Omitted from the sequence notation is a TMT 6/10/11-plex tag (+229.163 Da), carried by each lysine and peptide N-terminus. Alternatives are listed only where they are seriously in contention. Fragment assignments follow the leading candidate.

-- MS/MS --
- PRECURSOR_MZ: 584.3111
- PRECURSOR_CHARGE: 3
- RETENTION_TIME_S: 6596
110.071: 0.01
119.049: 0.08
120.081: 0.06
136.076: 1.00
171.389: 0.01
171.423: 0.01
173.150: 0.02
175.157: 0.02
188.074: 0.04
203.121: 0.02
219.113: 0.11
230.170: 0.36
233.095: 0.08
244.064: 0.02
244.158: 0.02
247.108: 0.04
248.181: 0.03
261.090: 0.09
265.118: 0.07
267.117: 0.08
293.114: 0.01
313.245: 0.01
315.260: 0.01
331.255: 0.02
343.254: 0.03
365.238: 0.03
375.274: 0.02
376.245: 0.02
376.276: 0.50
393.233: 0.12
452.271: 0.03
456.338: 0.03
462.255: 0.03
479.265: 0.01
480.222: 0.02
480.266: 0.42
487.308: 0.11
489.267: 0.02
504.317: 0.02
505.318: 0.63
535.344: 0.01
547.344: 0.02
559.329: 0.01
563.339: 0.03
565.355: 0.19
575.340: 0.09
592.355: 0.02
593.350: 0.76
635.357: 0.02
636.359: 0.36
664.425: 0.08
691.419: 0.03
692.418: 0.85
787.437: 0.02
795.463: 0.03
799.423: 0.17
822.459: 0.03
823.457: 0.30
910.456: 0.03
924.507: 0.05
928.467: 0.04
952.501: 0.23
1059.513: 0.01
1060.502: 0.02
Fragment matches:
- y1, 376.28
- y2, 505.32
- y3, 636.36
- y4, 799.42
- y5, 928.47
- y6, 1059.51
- b1, 393.23
- b2, 480.27
- b3, 593.35
- b4, 692.42
- b5, 823.46
- b6, 952.50
- y2-H2O, 487.31
- y2-H2O 2+, 244.16
- y5-H2O, 910.46
- b2-H2O, 462.26
- b3-H2O, 575.34
- a1, 365.24
- a2, 452.27
- a3, 565.36
- a4, 664.43
- a5, 795.46
- a6, 924.51
- internal ME-CO, 233.10
- internal ME, 261.09
- internal EY-CO, 265.12
- internal EY, 293.11
- immonium Y, 136.08
- whole tag, 230.17
Proposed peptides:
1) YSLVMEYMEK - 99%
Modifications: only the fixed ones; Formula: C74[13C]8H129N13[15N]2O22S2; Precursor mass error: +1.6 ppm; Backbone bonds with an ion: 9 of 9; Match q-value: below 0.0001; Protein: Receptor-interacting serine/threonine-protein kinase 1 (RIPK1, Q13546); Protein positions: 88-97; Measured neutral mass: 1749.911 Da; Residues whose order the peaks leave open: none

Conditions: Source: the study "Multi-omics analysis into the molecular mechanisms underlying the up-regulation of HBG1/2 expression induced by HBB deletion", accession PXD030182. The analysed material came from Homo sapiens. FASP trypsin digestion, 6-plex TMT labelling, HPLC peptide fractionation, TiO2 phosphopeptide enrichment; nano-LC (EASY-nLC 1000) C18 gradient with formic acid/acetonitrile, Orbitrap Exploris 480, DDA top-15 HCD. Protease used: trypsin. Fragmentation was carried out by HCD.